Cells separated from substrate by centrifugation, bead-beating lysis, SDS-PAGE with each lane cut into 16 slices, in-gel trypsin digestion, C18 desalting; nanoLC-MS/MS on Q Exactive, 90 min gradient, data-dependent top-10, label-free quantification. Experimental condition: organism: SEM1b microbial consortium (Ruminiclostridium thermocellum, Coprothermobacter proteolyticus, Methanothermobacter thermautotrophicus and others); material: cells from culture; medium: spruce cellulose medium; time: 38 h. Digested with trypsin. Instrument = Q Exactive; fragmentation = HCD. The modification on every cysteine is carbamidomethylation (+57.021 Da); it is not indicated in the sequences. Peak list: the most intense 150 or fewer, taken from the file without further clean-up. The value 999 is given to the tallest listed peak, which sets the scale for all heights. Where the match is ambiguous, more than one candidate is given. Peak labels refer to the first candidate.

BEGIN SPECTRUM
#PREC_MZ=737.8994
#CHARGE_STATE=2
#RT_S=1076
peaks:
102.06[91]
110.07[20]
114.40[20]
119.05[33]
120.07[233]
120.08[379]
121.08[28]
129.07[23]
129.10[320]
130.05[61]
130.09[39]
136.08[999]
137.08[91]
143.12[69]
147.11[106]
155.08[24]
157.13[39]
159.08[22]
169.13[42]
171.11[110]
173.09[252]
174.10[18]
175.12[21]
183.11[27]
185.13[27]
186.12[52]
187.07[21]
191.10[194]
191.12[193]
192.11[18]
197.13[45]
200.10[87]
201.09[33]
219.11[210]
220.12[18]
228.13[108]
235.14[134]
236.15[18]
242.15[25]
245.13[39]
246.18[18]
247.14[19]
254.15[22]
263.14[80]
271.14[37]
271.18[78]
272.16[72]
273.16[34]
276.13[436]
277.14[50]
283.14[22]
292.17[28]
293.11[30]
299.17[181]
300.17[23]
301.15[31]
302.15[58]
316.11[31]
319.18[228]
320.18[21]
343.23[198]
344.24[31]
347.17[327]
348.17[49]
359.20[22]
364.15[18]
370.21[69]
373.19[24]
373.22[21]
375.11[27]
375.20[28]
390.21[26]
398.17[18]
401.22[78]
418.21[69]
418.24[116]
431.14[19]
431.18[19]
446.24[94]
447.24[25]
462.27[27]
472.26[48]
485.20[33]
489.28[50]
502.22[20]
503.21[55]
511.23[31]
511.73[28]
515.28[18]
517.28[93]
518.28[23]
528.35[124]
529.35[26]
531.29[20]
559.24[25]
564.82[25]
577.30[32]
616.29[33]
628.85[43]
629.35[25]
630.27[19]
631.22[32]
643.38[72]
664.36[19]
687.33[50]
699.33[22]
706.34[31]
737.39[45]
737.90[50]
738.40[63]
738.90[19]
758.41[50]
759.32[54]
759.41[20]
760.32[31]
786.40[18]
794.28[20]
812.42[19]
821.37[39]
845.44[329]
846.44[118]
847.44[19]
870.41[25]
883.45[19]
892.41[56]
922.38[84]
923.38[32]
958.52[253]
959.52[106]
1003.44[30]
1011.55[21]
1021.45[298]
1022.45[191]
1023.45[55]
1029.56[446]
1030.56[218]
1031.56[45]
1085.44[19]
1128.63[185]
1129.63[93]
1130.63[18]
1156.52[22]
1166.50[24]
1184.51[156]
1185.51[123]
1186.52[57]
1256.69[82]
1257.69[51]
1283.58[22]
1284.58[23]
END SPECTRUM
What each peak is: 120.08 immonium F; 121.08 immonium F isotope; 129.10 y1-H2O; 130.09 y1-NH3; 147.11 y1; 191.12 a2; 200.10 int AGA; 219.11 b2; 220.12 b2 isotope; 228.13 int GAV; 242.15 int AVA; 246.18 y2; 254.15 int AIS-H2O; 272.16 int AIS; 276.13 b3; 277.14 b3 isotope; 299.17 int AGAV; 300.17 int AGAV isotope; 301.15 int DGK; 319.18 a4; 320.18 a4 isotope; 343.23 y3; 344.24 y3 isotope; 347.17 b4; 348.17 b4 isotope; 375.11 int SDDG; 418.24 a5; 431.18 int ISDD; 446.24 b5; 447.24 b5 isotope; 489.28 a6; 515.28 y10 2+; 517.28 b6; 518.28 b6 isotope; 528.35 y5; 529.35 y5 isotope; 564.82 y11 2+; 628.85 y13 2+; 629.35 y13 2+ isotope; 643.38 y6; 664.36 y14 2+; 737.90 precursor 2+; 738.40 precursor 2+ isotope; 738.90 precursor 2+ 2nd isotope; 758.41 y7; 759.41 y7 isotope; 845.44 y8; 846.44 y8 isotope; 847.44 y8 2nd isotope; 958.52 y9; 959.52 y9 isotope; 1011.55 y10-H2O; 1029.56 y10; 1030.56 y10 isotope; 1031.56 y10 2nd isotope; 1128.63 y11; 1129.63 y11 isotope; 1130.63 y11 2nd isotope; 1256.69 y13; 1257.69 y13 isotope
Proposed peptide: FAGAVAISDDGKPVK
Reliability: very strong, 99%
Chemical formula: C66H107N17O21
Theoretical neutral mass: 1473.7827 Da
Backbone bonds with an ion: 13 of 14
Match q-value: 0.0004
Source protein: Dihydroorotase (pyrC, A3DE07)
Measured neutral mass: 1473.784 Da
Order not fixed by the main ion series: G11-K12